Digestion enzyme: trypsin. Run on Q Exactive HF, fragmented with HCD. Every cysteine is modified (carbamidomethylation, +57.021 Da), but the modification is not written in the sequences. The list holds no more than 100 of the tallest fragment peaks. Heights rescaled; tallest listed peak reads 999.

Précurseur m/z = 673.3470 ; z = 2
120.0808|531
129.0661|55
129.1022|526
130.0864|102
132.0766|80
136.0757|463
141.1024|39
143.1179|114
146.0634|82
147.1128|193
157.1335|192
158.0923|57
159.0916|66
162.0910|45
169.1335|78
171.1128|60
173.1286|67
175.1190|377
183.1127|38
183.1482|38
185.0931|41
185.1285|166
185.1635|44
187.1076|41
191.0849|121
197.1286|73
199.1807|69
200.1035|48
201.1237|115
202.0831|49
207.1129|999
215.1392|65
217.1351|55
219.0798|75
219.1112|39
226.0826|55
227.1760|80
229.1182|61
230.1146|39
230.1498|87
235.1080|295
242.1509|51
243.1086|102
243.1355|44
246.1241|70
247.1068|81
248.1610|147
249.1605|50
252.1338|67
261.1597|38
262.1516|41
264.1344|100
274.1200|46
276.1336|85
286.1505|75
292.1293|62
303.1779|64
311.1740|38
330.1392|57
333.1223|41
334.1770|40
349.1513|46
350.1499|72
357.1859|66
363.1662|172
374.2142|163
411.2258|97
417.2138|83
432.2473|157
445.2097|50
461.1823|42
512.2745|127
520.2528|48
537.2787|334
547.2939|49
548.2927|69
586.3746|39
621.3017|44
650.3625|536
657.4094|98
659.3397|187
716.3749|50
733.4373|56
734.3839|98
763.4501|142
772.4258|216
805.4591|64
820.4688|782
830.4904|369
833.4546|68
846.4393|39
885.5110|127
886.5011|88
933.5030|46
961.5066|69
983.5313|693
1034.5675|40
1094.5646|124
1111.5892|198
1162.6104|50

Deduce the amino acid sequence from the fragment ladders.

In neutral form, the 2+ precursor at m/z 673.3470 has a mass of 1344.679 Da.

y ladder (C-terminus first), start = water + proton (19.018):
y1 175.1190: +156.1012 = R
y2 303.1779: +128.0589 = Q
y3 374.2142: +71.0363 = A
y4 537.2787: +163.0645 = Y
y5 650.3625: +113.0838 = L/I
y6 763.4501: +113.0876 = L/I
y7 820.4688: +57.0187 = G
y8 983.5313: +163.0625 = Y
y9 1111.5892: +128.0579 = Q
Remainder from the last y ion to MH+: 234.10 = a mass that would fit A + Y, or F + S, or H + P

The b-ion series, read from the N-terminus, with a start of 1.007 (one proton):
b2 235.1080: +234.1007 = a mass that would fit A + Y, or F + S, or H + P
b3 363.1662: +128.0582 = Q

These singly charged ions give only part of the sequence: {234.1007}QYGLLYAQR. L is written for L/I.

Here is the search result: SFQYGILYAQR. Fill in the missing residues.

Gap 234.1007 -> SF (234.100)
The peptide's calculated mass is 1344.683 Da.

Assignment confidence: 99%
Explained peaks:
* 175.1190 = y1 +R
* 303.1779 = y2 +Q
* 374.2142 = y3 +A
* 537.2787 = y4 +Y
* 650.3625 = y5 +L
* 763.4501 = y6 +I
* 820.4688 = y7 +G
* 983.5313 = y8 +Y
* 1111.5892 = y9 +Q
* 235.1080 = b2 +SF
* 363.1662 = b3 +Q
* 158.0923 = y1-NH3
* 286.1505 = y2-NH3
* 357.1859 = y3-NH3
* 520.2528 = y4-NH3
* 1094.5646 = y9-NH3
* 207.1129 = a2
* 143.1179 = GI-CO internal
* 171.1128 = GI internal
* 199.1807 = IL-CO internal
* 200.1035 = AQ internal
* 227.1760 = IL internal
* 264.1344 = QY-CO internal
* 276.1336 = FQ internal
* 292.1293 = QY internal
* 334.1770 = YGI internal
* 349.1513 = QYG internal
* 120.0808 = immonium F
* 136.0757 = immonium Y